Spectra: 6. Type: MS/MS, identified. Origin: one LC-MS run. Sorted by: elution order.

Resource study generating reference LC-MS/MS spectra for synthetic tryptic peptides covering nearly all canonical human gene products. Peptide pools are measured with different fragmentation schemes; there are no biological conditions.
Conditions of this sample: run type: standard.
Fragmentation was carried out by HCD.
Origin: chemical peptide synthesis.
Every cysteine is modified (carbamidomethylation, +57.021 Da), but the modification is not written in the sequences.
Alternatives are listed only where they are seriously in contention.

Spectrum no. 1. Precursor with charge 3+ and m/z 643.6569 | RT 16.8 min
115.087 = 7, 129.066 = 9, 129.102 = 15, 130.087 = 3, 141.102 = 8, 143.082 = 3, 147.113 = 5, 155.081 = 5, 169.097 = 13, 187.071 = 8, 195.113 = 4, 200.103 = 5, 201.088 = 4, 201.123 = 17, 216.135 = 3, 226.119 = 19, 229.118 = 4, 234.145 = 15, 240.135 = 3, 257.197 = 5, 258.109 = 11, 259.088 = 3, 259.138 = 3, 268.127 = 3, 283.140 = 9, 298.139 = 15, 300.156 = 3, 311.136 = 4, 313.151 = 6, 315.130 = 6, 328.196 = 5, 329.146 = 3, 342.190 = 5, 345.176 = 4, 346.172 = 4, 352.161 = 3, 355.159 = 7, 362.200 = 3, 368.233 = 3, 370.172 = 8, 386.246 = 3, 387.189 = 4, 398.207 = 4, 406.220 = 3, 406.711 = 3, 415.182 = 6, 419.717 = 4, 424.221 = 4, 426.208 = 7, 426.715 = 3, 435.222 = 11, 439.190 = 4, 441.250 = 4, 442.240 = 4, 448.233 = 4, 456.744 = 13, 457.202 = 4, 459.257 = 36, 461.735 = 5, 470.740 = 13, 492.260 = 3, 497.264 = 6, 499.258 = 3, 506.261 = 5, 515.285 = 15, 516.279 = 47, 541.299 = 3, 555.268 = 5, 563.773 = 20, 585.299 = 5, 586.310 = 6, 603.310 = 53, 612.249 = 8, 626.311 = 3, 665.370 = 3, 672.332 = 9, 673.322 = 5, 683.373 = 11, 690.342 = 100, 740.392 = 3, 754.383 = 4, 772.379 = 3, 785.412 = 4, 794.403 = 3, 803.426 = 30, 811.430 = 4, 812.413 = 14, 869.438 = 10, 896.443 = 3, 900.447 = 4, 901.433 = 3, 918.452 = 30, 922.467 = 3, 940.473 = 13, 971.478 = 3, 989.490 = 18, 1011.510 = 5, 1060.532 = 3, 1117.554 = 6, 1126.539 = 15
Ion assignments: AA-CO internal (115.09) | GA internal (129.07) | b2++ (129.10) | y1-NH3 (130.09) | PA-CO internal (141.10) | AA internal (143.08) | y1 (147.11) | GP internal (155.08) | PA internal (169.10) | EG internal (187.07) | GAA internal (200.10) | AE internal (201.09) | LS internal (201.12) | y2-H2O (216.14) | PQ internal (226.12) | DL internal (229.12) | y2 (234.15) | b2 (257.20) | AEG internal (258.11) | GPQ internal (283.14) | EPA internal (298.14) | ADL internal (300.16) | PQS internal (313.15) | GAAD internal (315.13) | AEGA internal (329.15) | b6++ (342.19) | y3-NH3 (345.18) | PAEG internal (355.16) | y3 (362.20) | b3-H2O (368.23) | SGPQ internal (370.17) | KEE internal (387.19) | b7++ (406.71) | b8++ (435.22) | y4-H2O (441.25) | y4 (459.26) | b9-H2O++ (461.74) | b9++ (470.74) | b10++ (506.26) | b4 (515.29) | y5 (516.28) | b11++ (563.77) | y6-H2O (585.30) | y6 (603.31) | y7-H2O (672.33) | y7-NH3 (673.32) | b6 (683.37) | y7 (690.34) | y8-H2O (785.41) | b7-H2O (794.40) | y8 (803.43) | b7 (812.41) | b8 (869.44) | y9-H2O (900.45) | y9-NH3 (901.43) | y9 (918.45) | b9-H2O (922.47) | b9 (940.47) | y10-H2O (971.48) | y10 (989.49) | b10 (1011.51) | y11 (1060.53) | y12 (1117.55) | b11 (1126.54)
Assignment: KKEEPAEGAADLSSGPQSK (very high)
Formula: C80H133N23O32
Theoretical neutral mass: 1927.9487 Da
Share of listed intensity explained: 83%

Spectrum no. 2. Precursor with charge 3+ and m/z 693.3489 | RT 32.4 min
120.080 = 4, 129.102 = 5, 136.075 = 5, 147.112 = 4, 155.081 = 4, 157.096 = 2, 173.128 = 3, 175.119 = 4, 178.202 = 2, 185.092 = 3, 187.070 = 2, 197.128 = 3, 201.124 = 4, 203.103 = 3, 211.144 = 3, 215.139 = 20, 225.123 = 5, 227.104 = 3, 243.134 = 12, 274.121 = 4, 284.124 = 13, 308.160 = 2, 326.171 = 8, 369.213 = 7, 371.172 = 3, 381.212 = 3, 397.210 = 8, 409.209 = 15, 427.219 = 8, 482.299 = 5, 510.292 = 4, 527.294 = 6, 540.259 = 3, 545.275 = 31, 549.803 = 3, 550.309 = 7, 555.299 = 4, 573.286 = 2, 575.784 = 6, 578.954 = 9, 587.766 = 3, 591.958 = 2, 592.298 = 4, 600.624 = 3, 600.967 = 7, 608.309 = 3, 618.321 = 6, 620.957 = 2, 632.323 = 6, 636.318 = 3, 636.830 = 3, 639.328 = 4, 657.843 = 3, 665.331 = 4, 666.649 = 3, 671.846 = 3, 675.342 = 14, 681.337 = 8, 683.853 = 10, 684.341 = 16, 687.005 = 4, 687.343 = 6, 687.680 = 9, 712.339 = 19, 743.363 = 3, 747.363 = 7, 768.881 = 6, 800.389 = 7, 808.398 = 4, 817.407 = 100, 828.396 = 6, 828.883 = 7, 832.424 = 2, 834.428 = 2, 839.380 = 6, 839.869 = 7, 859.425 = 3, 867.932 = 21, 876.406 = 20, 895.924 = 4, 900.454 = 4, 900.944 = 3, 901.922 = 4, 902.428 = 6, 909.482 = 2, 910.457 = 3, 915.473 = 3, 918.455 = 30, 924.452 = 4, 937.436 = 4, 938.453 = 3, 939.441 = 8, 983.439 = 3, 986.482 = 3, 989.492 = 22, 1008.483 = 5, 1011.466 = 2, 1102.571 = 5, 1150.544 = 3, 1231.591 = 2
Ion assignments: y1 (175.12) | TT-H2O internal (185.09) | TT internal (203.10) | PL internal (211.14) | a2 (215.14) | b2-H2O (225.12) | b2 (243.13) | LC internal (274.12) | b3-H2O (326.17) | PLC internal (371.17) | b4-H2O (427.22) | y10++ (540.26) | PLCIA internal (555.30) | y11++ (575.78) | y16+++ (578.95) | y12++ (632.32) | precursor-H2O+++ (687.34) | precursor-H2O+++ 13C (687.68) | y13++ (712.34) | y6 (743.36) | y14++ (768.88) | y7 (800.39) | y15-H2O++ (808.40) | y15++ (817.41) | y16-NH3++ (859.43) | y16++ (867.93) | y17++ (918.46) | y8 (937.44) | y9 (1008.48)
Assignment: ELTTPLCIAAAHGHTACVR (very high)
Formula: C87H144N28O27S2
Theoretical neutral mass: 2077.0197 Da
Share of listed intensity explained: 45%

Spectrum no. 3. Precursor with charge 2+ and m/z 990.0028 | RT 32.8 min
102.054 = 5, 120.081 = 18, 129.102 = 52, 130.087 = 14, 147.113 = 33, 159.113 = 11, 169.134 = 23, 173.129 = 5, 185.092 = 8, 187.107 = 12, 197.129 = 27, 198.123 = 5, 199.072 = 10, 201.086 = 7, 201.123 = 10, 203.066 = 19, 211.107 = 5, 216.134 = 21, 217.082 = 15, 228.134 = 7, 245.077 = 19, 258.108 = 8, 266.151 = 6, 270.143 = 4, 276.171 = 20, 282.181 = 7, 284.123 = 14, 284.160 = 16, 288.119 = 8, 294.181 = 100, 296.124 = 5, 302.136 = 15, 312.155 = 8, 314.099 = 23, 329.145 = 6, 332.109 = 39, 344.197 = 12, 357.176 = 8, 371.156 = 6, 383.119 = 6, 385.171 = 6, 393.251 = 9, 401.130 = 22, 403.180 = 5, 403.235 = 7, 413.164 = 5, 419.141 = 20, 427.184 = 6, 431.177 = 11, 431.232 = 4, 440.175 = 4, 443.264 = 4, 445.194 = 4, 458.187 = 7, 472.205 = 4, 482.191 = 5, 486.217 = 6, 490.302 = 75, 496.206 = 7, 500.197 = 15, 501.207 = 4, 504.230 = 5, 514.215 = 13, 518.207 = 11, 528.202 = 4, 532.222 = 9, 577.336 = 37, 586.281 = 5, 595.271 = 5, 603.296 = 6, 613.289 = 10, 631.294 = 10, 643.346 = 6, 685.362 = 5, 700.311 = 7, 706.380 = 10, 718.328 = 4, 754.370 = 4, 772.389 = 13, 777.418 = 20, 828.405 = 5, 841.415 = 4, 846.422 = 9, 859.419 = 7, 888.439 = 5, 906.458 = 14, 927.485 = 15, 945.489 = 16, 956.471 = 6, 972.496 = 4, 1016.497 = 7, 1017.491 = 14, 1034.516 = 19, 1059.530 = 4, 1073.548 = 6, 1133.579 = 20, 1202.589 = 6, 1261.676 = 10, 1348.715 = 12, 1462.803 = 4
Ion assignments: immonium E (102.05) | immonium F (120.08) | y1-H2O (129.10) | y1-NH3 (130.09) | y1 (147.11) | a2 (159.11) | PV-CO internal (169.13) | SL-CO internal (173.13) | SP internal (185.09) | b2 (187.11) | PV internal (197.13) | SK-H2O internal (198.12) | ES-H2O internal (199.07) | EA internal (201.09) | SL internal (201.12) | SD internal (203.07) | SK internal (216.13) | ES internal (217.08) | VQ internal (228.13) | DE internal (245.08) | QE internal (258.11) | SPV-H2O internal (266.15) | y2-H2O (276.17) | b3-H2O (284.12) | SPV internal (284.16) | AES internal (288.12) | y2 (294.18) | b3 (302.14) | SDE-H2O internal (314.10) | QEA internal (329.15) | SDE internal (332.11) | PVF internal (344.20) | VQE internal (357.18) | AESP internal (385.17) | y3 (393.25) | a4 (403.18) | b4-H2O (413.16) | SDES internal (419.14) | b4 (431.18) | SPVF internal (431.23) | SKVQ internal (443.26) | DESL internal (445.19) | QEAE internal (458.19) | y4 (490.30) | b5-H2O (500.20) | b5 (518.21) | y5 (577.34) | a6 (603.30) | b6-H2O (613.29) | b6 (631.29) | b7-H2O (700.31) | y6 (706.38) | b7 (718.33) | y7 (777.42) | b8-H2O (828.41) | b8 (846.42) | y8-H2O (888.44) | y8 (906.46) | b9-H2O (927.49) | b9 (945.49) | y9-H2O (1016.50) | y9-NH3 (1017.49) | y9 (1034.52) | b10 (1073.55) | y10 (1133.58) | b11 (1202.59) | y11 (1261.68) | y12 (1348.72)
Assignment: VSDESLSKVQEAESPVFK (very high)
Formula: C86H139N21O32
Theoretical neutral mass: 1977.9895 Da
Share of listed intensity explained: 84%

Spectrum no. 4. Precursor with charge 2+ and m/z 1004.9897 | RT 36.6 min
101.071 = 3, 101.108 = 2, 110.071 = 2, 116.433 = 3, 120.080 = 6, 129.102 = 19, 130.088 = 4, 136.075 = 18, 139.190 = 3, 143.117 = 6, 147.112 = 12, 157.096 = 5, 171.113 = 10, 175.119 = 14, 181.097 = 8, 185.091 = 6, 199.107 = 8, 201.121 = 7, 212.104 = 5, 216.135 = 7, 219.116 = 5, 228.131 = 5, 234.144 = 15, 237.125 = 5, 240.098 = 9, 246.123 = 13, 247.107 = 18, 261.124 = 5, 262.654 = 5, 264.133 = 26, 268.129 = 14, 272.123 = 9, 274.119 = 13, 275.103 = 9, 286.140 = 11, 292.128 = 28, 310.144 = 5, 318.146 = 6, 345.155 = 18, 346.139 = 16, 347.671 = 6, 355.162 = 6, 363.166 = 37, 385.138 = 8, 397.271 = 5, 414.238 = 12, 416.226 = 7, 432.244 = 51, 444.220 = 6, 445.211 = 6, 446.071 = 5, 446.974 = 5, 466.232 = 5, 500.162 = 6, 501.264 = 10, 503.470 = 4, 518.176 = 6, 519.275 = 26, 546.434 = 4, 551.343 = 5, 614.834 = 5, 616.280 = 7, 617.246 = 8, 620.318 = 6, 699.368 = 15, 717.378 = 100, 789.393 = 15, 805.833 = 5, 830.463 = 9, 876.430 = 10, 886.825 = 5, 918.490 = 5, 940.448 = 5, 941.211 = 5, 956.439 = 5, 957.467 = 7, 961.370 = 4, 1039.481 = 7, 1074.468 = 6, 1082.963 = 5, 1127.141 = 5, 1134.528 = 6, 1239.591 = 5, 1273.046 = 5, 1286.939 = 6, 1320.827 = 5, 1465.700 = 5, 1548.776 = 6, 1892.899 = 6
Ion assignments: a1 (101.07) | immonium K (101.11) | y1-H2O (129.10) | y1-NH3 (130.09) | immonium Y (136.08) | AV-CO internal (143.12) | y1 (147.11) | VG internal (157.10) | AV internal (171.11) | PT-H2O internal (181.10) | SP internal (185.09) | PT internal (199.11) | LS internal (201.12) | y2-H2O (216.14) | y2 (234.14) | a2 (264.13) | PTS-H2O internal (268.13) | VGD internal (272.12) | b2-H2O (274.12) | b2-NH3 (275.10) | PTS internal (286.14) | b2 (292.13) | b3-H2O (345.16) | b3-NH3 (346.14) | b3 (363.17) | y4-H2O (414.24) | y4 (432.24) | b4-H2O (444.22) | b4-NH3 (445.21) | y5-H2O (501.26) | y5 (519.28) | y6 (620.32) | y7-H2O (699.37) | y7 (717.38) | y8 (830.46) | b10-H2O (1074.47)
Assignment: QYAVGDETDLSIPTSPTSK (very high)
Formula: C86H137N21O34
Theoretical neutral mass: 2007.9637 Da
Share of listed intensity explained: 63%

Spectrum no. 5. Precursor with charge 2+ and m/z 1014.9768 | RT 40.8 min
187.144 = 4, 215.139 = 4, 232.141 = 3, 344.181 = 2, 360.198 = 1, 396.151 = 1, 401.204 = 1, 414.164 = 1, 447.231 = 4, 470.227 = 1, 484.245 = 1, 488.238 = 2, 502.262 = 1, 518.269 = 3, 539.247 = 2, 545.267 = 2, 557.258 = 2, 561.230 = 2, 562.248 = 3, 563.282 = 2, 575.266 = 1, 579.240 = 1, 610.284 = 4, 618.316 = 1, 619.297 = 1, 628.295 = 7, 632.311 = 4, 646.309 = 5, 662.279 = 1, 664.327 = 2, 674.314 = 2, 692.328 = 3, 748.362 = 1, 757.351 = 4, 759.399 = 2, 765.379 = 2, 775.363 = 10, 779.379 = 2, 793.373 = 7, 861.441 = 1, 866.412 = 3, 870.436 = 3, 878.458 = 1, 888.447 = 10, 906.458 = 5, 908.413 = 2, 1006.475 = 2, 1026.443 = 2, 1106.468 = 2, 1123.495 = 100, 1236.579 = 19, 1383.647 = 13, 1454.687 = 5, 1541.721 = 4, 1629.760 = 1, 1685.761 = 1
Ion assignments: a2 (187.14) | b2 (215.14) | y2 (232.14) | b3 (344.18) | y3 (360.20) | b4 (401.20) | y4 (447.23) | b5-H2O (470.23) | b5 (488.24) | y5 (518.27) | b6-H2O (557.26) | y10++ (562.25) | b6 (575.27) | y11-NH3++ (610.28) | b7-H2O (628.30) | y6 (632.31) | b7 (646.31) | y12++ (692.33) | a8 (765.38) | b8-H2O (775.36) | y7 (779.38) | b8 (793.37) | y8 (866.41) | a9 (878.46) | b9-H2O (888.45) | b9 (906.46) | y9 (1026.44) | y10-NH3 (1106.47) | y10 (1123.50) | y11 (1236.58) | y12 (1383.65) | y13 (1454.69) | y14 (1541.72) | y16 (1685.76)
Assignment: TLEGSSAFLPCSFNASQGR (very high)
Formula: C86H133N25O30S
Theoretical neutral mass: 2027.9371 Da
Share of listed intensity explained: 87%

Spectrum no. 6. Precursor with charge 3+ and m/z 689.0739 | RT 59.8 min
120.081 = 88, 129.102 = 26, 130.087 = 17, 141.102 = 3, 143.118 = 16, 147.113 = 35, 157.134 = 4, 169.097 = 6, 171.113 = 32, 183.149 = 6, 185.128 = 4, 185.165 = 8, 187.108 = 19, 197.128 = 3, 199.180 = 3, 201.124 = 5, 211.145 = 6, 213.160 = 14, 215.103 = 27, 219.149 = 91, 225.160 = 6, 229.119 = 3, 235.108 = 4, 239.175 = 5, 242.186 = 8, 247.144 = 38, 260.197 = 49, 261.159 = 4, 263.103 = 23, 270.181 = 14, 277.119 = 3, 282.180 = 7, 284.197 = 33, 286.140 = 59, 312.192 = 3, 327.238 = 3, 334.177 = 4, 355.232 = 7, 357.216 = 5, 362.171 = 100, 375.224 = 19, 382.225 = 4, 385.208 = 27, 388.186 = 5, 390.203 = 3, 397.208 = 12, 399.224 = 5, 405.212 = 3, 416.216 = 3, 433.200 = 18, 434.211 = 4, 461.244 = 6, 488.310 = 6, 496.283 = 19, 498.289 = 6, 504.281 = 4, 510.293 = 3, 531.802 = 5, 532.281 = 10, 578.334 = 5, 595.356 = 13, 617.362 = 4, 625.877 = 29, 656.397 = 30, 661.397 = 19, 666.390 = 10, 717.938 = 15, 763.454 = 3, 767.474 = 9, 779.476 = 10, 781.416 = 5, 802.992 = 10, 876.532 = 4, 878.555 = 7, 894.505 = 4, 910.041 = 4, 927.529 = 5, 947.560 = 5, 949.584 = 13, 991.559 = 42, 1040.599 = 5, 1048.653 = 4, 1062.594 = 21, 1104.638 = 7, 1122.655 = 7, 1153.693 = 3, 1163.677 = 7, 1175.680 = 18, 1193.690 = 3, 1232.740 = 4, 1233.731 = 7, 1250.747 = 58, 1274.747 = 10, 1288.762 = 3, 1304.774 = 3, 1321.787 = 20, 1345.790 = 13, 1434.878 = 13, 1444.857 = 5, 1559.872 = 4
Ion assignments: immonium F (120.08) | y1-H2O (129.10) | y1-NH3 (130.09) | AP-CO internal (141.10) | VA-CO internal (143.12) | y1 (147.11) | LA-CO internal (157.13) | AP internal (169.10) | VA internal (171.11) | PL-CO internal (183.15) | LA internal (185.13) | VL-CO internal (185.17) | DV-CO internal (187.11) | LD-CO internal (201.12) | PL internal (211.15) | VL internal (213.16) | DV internal (215.10) | a2 (219.15) | LD internal (229.12) | FD-CO internal (235.11) | y2-H2O (242.19) | b2 (247.14) | y2 (260.20) | FD internal (263.10) | VAV internal (270.18) | LAP internal (282.18) | AVL internal (284.20) | DVA internal (286.14) | a3 (334.18) | AVLA internal (355.23) | y3-H2O (357.22) | b3 (362.17) | y3 (375.22) | DVAV internal (385.21) | DPAL internal (397.21) | b4 (461.24) | y4 (488.31) | a5 (504.28) | PALDL internal (510.29) | b5 (532.28) | PLLRD internal (595.36) | y11-NH3++ (617.36) | y11++ (625.88) | y6 (656.40) | y12++ (661.40) | y13++ (717.94) | y14++ (767.47) | y15++ (802.99) | b9-H2O (894.51) | y17++ (910.04) | y8 (927.53) | y9 (1040.60) | y10 (1153.69) | y11-H2O (1232.74) | y11-NH3 (1233.73) | y11 (1250.75) | y12 (1321.79) | y13 (1434.88)
Assignment: VFDVAVLAPLLRDPALDLK (very high)
Formula: C97H161N23O26
Theoretical neutral mass: 2064.1983 Da
Share of listed intensity explained: 78%